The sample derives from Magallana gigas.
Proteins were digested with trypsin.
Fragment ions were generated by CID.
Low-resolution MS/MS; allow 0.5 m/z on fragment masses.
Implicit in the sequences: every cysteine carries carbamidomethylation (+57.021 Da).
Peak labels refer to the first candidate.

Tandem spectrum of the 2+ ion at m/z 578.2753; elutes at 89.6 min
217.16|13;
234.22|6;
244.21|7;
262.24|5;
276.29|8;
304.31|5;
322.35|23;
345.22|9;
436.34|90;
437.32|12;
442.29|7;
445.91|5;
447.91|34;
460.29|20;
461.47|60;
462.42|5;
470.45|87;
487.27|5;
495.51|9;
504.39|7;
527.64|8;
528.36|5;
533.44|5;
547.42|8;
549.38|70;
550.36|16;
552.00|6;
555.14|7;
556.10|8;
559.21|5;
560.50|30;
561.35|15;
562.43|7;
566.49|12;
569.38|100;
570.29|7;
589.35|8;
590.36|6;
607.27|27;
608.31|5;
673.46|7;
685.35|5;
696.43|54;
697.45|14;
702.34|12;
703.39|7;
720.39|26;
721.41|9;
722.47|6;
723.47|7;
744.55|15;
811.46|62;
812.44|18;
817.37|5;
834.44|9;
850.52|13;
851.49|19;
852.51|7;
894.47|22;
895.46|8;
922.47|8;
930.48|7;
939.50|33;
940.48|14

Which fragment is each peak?
b2+ 217.16
y2-H2O+ 304.31
y2+ 322.35
b3+ 345.22
y3+ 436.34
y3+ 13C 437.32
b4-H2O+ 442.29
b4+ 460.29
y7++ 470.45
y4+ 549.38
y4+ 13C 550.36
p-H2O++ 569.38
b5-H2O+ 589.35
b5+ 607.27
b5+ 13C 608.31
y5+ 696.43
y5+ 13C 697.45
b6-H2O+ 702.34
b6+ 720.39
b6+ 13C 721.41
y6+ 811.46
y6+ 13C 812.44
b7-NH3+ 817.37
b7+ 834.44
y7-NH3+ 922.47
y7+ 939.50
y7+ 13C 940.48

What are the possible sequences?
* TDQDFINFR 99%